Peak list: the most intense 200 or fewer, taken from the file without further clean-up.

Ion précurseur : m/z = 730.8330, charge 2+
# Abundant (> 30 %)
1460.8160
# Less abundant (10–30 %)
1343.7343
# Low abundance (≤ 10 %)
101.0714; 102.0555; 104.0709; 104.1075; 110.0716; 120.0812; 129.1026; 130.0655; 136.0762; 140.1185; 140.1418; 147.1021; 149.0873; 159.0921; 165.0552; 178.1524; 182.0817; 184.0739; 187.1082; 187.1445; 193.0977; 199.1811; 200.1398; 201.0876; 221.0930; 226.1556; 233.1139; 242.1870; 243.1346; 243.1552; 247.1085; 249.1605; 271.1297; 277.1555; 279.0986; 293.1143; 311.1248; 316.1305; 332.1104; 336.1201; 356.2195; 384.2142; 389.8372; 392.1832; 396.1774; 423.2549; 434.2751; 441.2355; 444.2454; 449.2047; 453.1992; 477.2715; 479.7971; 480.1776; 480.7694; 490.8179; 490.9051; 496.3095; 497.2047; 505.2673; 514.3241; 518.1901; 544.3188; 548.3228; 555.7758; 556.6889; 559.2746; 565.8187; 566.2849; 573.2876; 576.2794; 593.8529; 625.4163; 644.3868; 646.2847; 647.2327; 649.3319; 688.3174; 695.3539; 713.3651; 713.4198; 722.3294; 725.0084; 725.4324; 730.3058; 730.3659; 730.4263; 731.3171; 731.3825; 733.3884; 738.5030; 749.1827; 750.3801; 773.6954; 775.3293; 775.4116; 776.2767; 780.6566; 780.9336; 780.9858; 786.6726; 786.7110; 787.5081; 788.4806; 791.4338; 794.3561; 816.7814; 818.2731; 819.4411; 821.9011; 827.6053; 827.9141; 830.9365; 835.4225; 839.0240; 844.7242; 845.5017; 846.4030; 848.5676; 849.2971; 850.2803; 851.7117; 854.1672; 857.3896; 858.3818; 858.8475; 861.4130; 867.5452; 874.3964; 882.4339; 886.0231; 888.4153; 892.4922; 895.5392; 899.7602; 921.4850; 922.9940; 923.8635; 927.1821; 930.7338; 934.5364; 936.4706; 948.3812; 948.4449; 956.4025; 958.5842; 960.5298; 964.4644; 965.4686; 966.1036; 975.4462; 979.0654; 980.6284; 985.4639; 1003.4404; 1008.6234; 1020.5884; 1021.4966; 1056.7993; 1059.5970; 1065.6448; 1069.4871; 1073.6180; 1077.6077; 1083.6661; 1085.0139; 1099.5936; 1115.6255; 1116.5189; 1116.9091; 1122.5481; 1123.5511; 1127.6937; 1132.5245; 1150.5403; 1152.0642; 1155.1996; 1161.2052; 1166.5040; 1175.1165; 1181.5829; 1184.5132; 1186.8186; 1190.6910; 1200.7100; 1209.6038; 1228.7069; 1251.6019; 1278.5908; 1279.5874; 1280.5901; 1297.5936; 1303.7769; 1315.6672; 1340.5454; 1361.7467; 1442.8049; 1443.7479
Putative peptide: YLDLKSDEWEY
Confidence: 0.99
PTMs: none | Precursor mass error: +0.5 ppm | Explained intensity: 20% | Bond coverage: 8 of 10 | Protein: BAG family molecular chaperone regulator 5 (BAG5, Q9UL15) | Protein positions: 437-447 | Protein's organism: Homo sapiens | Stretches of unproven order: K5-D7
Identified fragments:
y1 182.0817
y2 311.1248
y3 497.2047
y7 956.4025
y8 1069.4871
y9 1184.5132
y10 1297.5936
b2 277.1555
b3 392.1832
b4 505.2673
b7 835.4225
b8 964.4644
b9 1150.5403
b10 1279.5874
y2-H2O 293.1143
y9-H2O 1166.5040
b9-H2O 1132.5245
a2 249.1605
a4 477.2715
a8 936.4706
a9 1122.5481
internal SDE 332.1104
internal DLKS 444.2454
internal SDEW 518.1901
Imm-E 102.0555
Imm-Y 136.0762
Imm-W 159.0921
b8 M+1 965.4686
a9 M+1 1123.5511
b10 M+1 1280.5901

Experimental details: Sampled organism(s): Homo sapiens. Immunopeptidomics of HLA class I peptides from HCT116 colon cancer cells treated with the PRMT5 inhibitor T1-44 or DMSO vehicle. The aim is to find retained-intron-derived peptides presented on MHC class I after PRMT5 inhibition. Conditions of this sample: strain: HCT116; material: colon cancer cells. The peptides were analyzed without enzymatic digestion. Instrument = Orbitrap Fusion Lumos.